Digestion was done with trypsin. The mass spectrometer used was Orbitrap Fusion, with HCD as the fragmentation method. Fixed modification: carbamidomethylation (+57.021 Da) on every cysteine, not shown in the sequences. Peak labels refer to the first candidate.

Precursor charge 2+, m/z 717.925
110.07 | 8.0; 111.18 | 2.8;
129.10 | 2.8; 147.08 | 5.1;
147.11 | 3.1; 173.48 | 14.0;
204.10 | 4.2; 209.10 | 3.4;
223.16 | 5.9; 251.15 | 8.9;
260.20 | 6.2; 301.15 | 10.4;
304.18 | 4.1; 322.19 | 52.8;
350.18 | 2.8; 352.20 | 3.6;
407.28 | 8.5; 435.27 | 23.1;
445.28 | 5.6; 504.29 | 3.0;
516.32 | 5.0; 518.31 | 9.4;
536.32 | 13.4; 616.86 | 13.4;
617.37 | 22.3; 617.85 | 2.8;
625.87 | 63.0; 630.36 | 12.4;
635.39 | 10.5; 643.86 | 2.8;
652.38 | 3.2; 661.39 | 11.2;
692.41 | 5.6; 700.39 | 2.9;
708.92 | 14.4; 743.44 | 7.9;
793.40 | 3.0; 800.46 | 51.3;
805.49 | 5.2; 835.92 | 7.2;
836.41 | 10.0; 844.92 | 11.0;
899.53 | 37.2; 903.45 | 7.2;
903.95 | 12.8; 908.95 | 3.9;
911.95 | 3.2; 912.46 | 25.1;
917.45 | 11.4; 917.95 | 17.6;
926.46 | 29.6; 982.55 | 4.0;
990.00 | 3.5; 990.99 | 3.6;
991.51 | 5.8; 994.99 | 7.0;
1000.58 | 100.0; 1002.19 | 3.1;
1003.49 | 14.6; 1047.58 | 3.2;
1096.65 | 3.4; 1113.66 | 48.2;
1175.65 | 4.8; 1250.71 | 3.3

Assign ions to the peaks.
y1 +K: 147.11
y2 +L: 260.20
y4 +GQ: 445.28
y5 +A: 516.32
y6 +N: 630.36
y7 +I: 743.44
y8 +G: 800.46
y9 +V: 899.53
y10 +T: 1000.58
y11 +L: 1113.66
y12++ +H: 625.87
y13++ +A: 661.39
b3 +IAH: 322.19
b4 +L: 435.27
b5 +T: 536.32
b6 +V: 635.39
b7 +G: 692.41
b8 +I: 805.49
b12: 1175.65
y1-H2O: 129.10
y12-H2O++: 616.86
y13-H2O++: 652.38
b3-H2O: 304.18
b5-H2O: 518.31
b6-H2O: 617.37
a4: 407.28
prec-H2O++: 708.92
int. AH: 209.10
int. HL-CO: 223.16
int. HL: 251.15
int. HLT: 352.20
immonium H: 110.07

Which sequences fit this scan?
IAHLTVGINAGQLK [near certain]